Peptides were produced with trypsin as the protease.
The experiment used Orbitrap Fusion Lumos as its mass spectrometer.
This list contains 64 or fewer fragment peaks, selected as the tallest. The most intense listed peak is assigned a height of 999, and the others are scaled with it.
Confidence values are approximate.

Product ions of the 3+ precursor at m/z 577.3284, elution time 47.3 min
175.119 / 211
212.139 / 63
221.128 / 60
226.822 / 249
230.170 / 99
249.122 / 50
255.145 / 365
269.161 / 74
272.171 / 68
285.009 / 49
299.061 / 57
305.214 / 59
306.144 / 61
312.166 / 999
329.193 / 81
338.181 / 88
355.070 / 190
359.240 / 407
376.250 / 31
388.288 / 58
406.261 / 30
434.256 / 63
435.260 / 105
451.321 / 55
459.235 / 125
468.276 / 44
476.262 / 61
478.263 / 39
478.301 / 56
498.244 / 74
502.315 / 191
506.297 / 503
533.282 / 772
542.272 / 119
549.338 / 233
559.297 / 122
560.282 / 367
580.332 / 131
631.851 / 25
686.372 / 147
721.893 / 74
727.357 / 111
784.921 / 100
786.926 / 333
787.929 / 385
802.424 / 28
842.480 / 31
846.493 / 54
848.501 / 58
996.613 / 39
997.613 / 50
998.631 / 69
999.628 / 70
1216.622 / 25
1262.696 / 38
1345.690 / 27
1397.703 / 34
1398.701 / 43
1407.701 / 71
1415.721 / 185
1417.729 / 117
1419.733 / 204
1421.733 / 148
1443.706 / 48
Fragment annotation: [(175.119, "y1"), (305.214, "cleaved tag"), (359.240, "y3"), (468.276, "b1"), (502.315, "y6^2+"), (580.332, "b5^2+"), (631.851, "y9^2+"), (686.372, "b7^2+"), (721.893, "b8^2+"), (727.357, "b4"), (1262.696, "y9")]
Interpretation: (+304.21)-YGSDK(+304.21)PDALR - very high, 99%
Modifications: a TMTpro tag on the N-terminus and a TMTpro tag on K5 | Molecular formula: C64[13C]14H126N16[15N]4O23 | Theoretical neutral mass: 1728.9656 Da | Intensity explained: 16% | Backbone bonds with an ion: 6 of 9 | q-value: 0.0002 | Observed mass: 1728.963 Da